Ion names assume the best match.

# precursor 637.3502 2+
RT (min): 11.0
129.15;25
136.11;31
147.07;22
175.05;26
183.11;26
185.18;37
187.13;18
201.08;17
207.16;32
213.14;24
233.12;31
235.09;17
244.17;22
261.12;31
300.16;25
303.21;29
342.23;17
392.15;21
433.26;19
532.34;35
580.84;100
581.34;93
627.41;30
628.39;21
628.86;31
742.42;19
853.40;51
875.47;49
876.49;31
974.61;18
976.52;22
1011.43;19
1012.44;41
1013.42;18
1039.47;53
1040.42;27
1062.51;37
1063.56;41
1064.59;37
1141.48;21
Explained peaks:
- y(1)+, 147.07
- y(5)+, 627.41
- y(6)+, 742.42
- y(8)+, 976.52
- y(9)+, 1063.56
- y(10)++, 580.84
- y(1)-H2O+, 129.15
- a(2)+, 183.11
- b(5)+ or y(9)++, 532.34
- imm. Y, 136.11
Candidate: LPSAYDNRPLK - very strong
Calculated mass: 1272.6826 Da | Error: +2.5 ppm | Explained intensity: 28% | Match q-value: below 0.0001 | From protein: UvrABC system protein B (uvrB, A9A4M3) | Species: Nitrosopumilus maritimus | Order not shown by the fragments: A4-Y5, N7-L10

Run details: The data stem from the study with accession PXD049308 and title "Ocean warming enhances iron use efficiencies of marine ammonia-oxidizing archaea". The sample was obtained from Nitrosopumilus maritimus SCM1. The peptides come from proteins digested with trypsin. For these measurements the instrument was Orbitrap Fusion. The fragment scans are low resolution (about ±0.5 m/z).